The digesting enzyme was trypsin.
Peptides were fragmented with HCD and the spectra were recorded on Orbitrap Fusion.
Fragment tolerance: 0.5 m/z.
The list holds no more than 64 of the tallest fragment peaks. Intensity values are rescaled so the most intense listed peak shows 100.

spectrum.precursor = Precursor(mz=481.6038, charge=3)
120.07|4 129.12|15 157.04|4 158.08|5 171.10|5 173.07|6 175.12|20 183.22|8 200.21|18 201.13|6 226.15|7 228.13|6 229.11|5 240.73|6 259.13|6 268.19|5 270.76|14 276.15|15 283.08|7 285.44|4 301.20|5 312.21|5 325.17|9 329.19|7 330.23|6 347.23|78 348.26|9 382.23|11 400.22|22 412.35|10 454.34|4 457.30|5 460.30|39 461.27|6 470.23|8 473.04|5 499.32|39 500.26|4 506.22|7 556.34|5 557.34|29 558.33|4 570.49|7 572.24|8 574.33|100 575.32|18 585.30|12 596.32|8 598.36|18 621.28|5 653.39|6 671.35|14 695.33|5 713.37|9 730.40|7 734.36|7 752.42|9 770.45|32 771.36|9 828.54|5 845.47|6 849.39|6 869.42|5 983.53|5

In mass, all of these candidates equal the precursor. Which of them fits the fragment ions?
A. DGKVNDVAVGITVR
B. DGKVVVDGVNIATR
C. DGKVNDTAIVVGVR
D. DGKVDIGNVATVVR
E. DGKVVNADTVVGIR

B, that is, DGKVVVDGVNIATR. Matched b and y ions by option: 7 for A, 19 for B, 11 for C, 7 for D and 9 for E.

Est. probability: 99%
Explained peaks: 158.08 -> y1-NH3; 173.07 -> b2; 175.12 -> y1; 259.13 -> y2-NH3; 276.15 -> y2; 301.20 -> b3; 329.19 -> y3-H2O; 347.23 -> y3; 382.23 -> b4-H2O; 400.22 -> b4; 460.30 -> y4; 461.27 -> y4 M+1; 499.32 -> b5; 500.26 -> b5 M+1; 556.34 -> y5-H2O; 557.34 -> y5-NH3; 558.33 -> y5-NH3 M+1; 574.33 -> y5; 575.32 -> y5 M+1; 598.36 -> b6; 695.33 -> b7-H2O; 713.37 -> b7; 730.40 -> y7; 752.42 -> b8-H2O; 770.45 -> b8; 771.36 -> b8 M+1; 845.47 -> y8; 869.42 -> b9; 983.53 -> b10